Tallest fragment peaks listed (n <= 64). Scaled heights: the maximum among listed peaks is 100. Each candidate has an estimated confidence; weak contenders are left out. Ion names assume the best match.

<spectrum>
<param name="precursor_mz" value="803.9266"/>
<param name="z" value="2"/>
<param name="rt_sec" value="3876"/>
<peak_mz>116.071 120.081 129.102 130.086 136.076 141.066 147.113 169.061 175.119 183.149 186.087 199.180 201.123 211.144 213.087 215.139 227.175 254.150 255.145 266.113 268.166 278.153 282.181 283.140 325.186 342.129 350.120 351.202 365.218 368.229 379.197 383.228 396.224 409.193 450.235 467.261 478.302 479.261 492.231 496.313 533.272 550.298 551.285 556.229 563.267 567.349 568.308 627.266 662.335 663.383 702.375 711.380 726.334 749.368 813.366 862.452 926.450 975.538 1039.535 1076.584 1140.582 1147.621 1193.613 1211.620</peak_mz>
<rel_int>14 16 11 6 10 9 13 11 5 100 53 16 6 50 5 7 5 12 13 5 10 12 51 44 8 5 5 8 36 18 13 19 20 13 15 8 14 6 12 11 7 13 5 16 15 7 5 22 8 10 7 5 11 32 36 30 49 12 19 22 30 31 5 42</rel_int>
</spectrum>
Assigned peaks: 183.15 is internal PI-CO, 186.09 is b(2)+, 282.18 is internal PIA, 211.14 is internal PI, 926.45 is y(8)+, 283.14 is b(3)+, 1211.62 is y(11)+, 813.37 is y(7)+, 749.37 is y(7)-CH4SO+, 1147.62 is y(11)-CH4SO+, 1140.58 is y(10)+, 862.45 is y(8)-CH4SO+, 627.27 is y(5)+, 1076.58 is y(10)-CH4SO+, 396.22 is b(4)+, 1039.54 is y(9)+, 383.23 is internal PIAT, 368.23 is a(4)+, 199.18 is internal IL-CO, 556.23 is y(4)+, 450.24 is b(5)-NH3+, 563.27 is y(5)-CH4SO+, 550.30 is b(6)-H2O+, 379.20 is b(4)-NH3+, 147.11 is y(1)+, 409.19 is y(3)+, 255.15 is a(3)+, 492.23 is y(4)-CH4SO+, 278.15 is y(2)+, 975.54 is y(9)-CH4SO+, 169.06 is b(2)-NH3+, 496.31 is internal PIATI, 726.33 is y(6)+, 129.10 is y(1)-H2O+, 663.38 is b(7)-H2O+, 325.19 is internal NPI, 467.26 is b(5)+, 662.34 is y(6)-CH4SO+, 215.14 is internal TI, 702.38 is y(13)-H2O++, 201.12 is internal LS, 130.09 is y(1)-NH3+, 227.18 is internal IL, 711.38 is y(13)++, 350.12 is internal AM[+15.9949]M, 568.31 is b(6)+, 1193.61 is y(11)-H2O+, 266.11 is b(3)-NH3+, 551.29 is b(6)-NH3+
Possible sequences:
#1 ANPIATILSVAM[+15.9949]MMK, 95%
Molecular formula: C69H123N17O20S3
Error: +5.8 ppm
Bond coverage: 13 of 14
From protein: 3-isopropylmalate dehydrogenase (leuB, A3DHI2)
Residues: 294-308
Protein's organism: Acetivibrio thermocellus
Observed mass: 1605.839 Da
Residues whose order the peaks leave open: A1-N2

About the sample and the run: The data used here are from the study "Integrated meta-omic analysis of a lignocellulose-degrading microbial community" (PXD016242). The sample: organism: SEM1b microbial consortium (Ruminiclostridium thermocellum, Coprothermobacter proteolyticus, Methanothermobacter thermautotrophicus and others); material: cells from culture; medium: spruce cellulose medium; time: 13 h. Protein digestion was performed with trypsin. Instrument used: Q Exactive. Fragmentation used: HCD.